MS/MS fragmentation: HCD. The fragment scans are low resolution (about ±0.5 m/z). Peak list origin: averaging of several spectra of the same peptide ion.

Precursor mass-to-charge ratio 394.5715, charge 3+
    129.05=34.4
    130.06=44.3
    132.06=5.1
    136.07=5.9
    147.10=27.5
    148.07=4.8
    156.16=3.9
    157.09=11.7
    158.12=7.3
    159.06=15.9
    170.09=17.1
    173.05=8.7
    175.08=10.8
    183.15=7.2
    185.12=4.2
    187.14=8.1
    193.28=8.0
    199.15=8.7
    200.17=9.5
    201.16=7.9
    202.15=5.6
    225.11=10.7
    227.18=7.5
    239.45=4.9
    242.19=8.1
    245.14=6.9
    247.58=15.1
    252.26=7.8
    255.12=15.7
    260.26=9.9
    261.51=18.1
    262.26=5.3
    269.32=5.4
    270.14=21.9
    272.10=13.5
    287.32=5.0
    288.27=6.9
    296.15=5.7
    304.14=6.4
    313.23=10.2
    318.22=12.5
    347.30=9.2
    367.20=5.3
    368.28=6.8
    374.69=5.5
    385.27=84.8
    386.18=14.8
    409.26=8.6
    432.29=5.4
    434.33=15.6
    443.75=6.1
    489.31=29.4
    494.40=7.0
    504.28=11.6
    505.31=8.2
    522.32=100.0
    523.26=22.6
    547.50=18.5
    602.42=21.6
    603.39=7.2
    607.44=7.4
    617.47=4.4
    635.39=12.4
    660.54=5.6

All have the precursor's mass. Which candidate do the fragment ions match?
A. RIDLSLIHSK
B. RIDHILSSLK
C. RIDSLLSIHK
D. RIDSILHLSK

B
For the b and y ions, the match counts are 6 for A, 15 for B, 7 for C and 7 for D.

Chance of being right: 0.99
Peak assignments:
- a1 or y1-H2O, 129.05
- y1, 147.10
- b3(2+), 193.28
- a2 or y2-H2O, 242.19
- b2-H2O, 252.26
- y2, 260.26
- b2, 270.14
- b5(2+), 318.22
- y3, 347.30
- b3-H2O, 367.20
- b3, 385.27
- b3+i, 386.18
- b7-H2O(2+), 409.26
- y4, 434.33
- b4-H2O, 504.28
- b4, 522.32
- b4+i, 523.26
- y5, 547.50
- b5, 635.39
- y6, 660.54